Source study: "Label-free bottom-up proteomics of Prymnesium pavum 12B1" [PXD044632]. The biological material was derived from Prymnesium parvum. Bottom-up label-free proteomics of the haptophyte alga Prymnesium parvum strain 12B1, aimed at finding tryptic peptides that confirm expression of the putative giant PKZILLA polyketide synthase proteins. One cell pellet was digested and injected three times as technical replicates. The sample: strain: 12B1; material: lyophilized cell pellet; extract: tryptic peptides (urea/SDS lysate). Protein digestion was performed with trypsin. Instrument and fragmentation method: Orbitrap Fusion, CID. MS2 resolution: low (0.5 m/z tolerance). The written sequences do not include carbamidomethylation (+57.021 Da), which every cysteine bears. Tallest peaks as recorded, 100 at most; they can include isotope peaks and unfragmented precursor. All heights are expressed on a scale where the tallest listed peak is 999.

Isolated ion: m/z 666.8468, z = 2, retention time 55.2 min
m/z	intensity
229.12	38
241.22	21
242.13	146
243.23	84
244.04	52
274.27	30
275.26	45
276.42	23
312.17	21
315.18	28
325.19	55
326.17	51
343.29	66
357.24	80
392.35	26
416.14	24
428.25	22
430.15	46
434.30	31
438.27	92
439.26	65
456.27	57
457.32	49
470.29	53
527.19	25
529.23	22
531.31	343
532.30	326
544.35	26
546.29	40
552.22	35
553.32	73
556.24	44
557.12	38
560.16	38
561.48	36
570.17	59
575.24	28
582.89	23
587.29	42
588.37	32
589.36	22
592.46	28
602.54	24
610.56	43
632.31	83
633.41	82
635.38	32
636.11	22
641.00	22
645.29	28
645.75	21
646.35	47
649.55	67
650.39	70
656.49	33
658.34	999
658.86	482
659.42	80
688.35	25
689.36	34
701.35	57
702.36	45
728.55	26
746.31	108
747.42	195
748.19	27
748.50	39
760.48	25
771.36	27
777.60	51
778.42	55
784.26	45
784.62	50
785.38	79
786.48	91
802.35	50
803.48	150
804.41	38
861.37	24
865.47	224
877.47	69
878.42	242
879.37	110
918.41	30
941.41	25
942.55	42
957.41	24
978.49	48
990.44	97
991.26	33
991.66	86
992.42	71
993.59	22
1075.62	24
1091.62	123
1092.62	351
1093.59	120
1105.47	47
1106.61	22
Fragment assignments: y4+ at 434.30, y5+ at 531.31, y6+ at 632.31, y7+ at 746.31, y8+ at 877.47, y9+ at 990.44, y10+ at 1091.62, b2+ at 242.13, b4+ at 456.27, b5+ at 587.29, b6+ at 701.35, b7+ at 802.35, b3-H2O+ at 325.19, b4-H2O+ at 438.27, b7-NH3+ at 785.38, a3+ at 315.18, a4+ at 428.25, y9+ M+1 at 991.26
First choice: IQTLMNTPGTTR
Estimated probability: 99%
Elemental formula: C55H97N17O19S
Calculated mass: 1331.6867 Da
Matched intensity: 20%
Bonds covered: 7 of 11
Protein match: K Homology domain-containing protein (AB1Y20_013767, A0AB34IGE5)
Residues the ladder does not order: I1-Q2, G9-R12